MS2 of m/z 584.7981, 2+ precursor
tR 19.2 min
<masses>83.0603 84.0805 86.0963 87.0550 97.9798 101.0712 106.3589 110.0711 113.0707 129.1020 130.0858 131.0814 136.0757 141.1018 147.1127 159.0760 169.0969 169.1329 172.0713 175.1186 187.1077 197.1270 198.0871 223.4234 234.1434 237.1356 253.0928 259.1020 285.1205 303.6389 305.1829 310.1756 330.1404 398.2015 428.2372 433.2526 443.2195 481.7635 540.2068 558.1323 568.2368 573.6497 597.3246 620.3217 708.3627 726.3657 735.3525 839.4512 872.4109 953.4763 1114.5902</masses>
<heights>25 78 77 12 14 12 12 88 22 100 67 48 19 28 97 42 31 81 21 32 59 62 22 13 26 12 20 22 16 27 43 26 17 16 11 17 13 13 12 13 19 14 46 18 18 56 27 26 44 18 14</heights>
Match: ASGNLETK(cm)YK 0.75
Observed mass: 1167.582 Da
Annotation: 84.0805 [imm. K-NH3], 86.0963 [imm. L/I], 87.0550 [imm. N], 129.1020 [y1-H2O], 130.0858 [y1-NH3], 131.0814 [a2], 136.0757 [imm. Y], 147.1127 [y1], 159.0760 [b2], 198.0871 [b3-H2O], 259.1020 [int SGN], 310.1756 [y2], 330.1404 [b4], 443.2195 [b5], 597.3246 [y4], 726.3657 [y5], 839.4512 [y6]

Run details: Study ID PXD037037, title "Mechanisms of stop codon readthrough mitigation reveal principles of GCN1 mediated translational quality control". Species listed for the study: Caenorhabditis elegans and Homo sapiens. Enzyme: trypsin. These are HCD spectra acquired on Q Exactive HF.